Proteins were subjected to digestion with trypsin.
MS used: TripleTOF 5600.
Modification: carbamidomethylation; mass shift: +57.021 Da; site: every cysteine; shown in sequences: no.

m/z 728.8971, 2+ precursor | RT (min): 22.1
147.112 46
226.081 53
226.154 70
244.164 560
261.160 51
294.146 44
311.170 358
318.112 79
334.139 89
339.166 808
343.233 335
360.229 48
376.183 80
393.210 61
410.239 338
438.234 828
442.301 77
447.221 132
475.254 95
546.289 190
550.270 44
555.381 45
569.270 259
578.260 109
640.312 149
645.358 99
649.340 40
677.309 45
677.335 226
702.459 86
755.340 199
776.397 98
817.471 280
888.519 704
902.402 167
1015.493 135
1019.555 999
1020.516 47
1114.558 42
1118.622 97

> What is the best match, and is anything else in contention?
(-17.03)-QNLVMADFLVVPK
How sure: high

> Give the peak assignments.
147.112  y1
226.081  b2
226.154  y2-H2O
244.164  y2
261.160  internal-FL
311.170  a3
318.112  internal-MAD
334.139  internal-ADF
339.166  b3
343.233  y3
360.229  internal-FLV
376.183  internal-DFL
410.239  a4
438.234  b4
442.301  y4
447.221  internal-ADFL
475.254  internal-DFLV
555.381  y5
569.270  b5
640.312  b6
702.459  y6
755.340  b7
817.471  y7
888.519  y8
902.402  b8
1015.493  b9
1019.555  y9
1114.558  b10
1118.622  y10

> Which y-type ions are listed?
y1, y2, y3, y4, y5, y6, y7, y8, y9 and y10.